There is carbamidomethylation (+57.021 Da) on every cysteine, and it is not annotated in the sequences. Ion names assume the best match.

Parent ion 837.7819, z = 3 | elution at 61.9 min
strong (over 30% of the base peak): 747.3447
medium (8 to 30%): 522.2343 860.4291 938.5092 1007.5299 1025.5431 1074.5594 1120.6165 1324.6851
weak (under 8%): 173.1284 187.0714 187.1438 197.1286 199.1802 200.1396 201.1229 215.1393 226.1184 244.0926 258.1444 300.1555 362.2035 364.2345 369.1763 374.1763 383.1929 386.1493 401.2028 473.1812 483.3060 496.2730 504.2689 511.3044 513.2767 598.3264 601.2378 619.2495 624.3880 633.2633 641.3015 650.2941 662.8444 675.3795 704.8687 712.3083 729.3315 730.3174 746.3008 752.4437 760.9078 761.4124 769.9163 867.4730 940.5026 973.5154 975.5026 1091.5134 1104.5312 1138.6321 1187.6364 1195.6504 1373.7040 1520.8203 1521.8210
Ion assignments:
SI-CO internal 173.1284
DA internal 187.0714
LT-CO internal 187.1438
LT-H2O internal 197.1286
a2 199.1802
SI internal 201.1229
LT internal 215.1393
PQ internal 226.1184
QD internal 244.0926
y2-NH3 258.1444
IGE internal 300.1555
y3 362.2035
b3 364.2345
y6(2+) 374.1763
PQC internal 386.1493
GELT internal 401.2028
PQCS internal 473.1812
a4 483.3060
b9-H2O(2+) 504.2689
b4 511.3044
b9(2+) 513.2767
y4 522.2343
b11(2+) 598.3264
PQCSQ internal 601.2378
b5 624.3880
y5-NH3 633.2633
y5 650.2941
b12(2+) 662.8444
y6-H2O 729.3315
y6-NH3 730.3174
y6 747.3447
b6 752.4437
b14-H2O(2+) 760.9078
b14-H2O(2+)+i 761.4124
b14(2+) 769.9163
y7 860.4291
b7 867.4730
b8 938.5092
y8 973.5154
b9-H2O 1007.5299
b9 1025.5431
y9 1074.5594
b10-H2O 1120.6165
b10 1138.6321
y10 1187.6364
b11 1195.6504
b12 1324.6851
y12 1373.7040
b14-H2O 1520.8203
b14-H2O+i 1521.8210
Matches:
- ILHFLQDASIGELTLIPQCSQK (prob. 0.99)
Formula: C112H183N29O34S | Share of listed intensity explained: 91% | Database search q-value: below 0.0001 | Source protein: SWI/SNF-related matrix-associated actin-dependent regulator of chromatin subfamily A containing DEAD/H box 1 (SMARCAD1, Q9H4L7) | Protein positions: 389-410 | Organism: Homo sapiens | Stretches of unproven order: I1-H3, S20-K22

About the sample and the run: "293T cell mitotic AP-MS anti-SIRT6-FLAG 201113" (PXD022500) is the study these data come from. Species of origin: Homo sapiens. Cleavage enzyme: trypsin. Note that the data were acquired on Q Exactive HF with HCD fragmentation.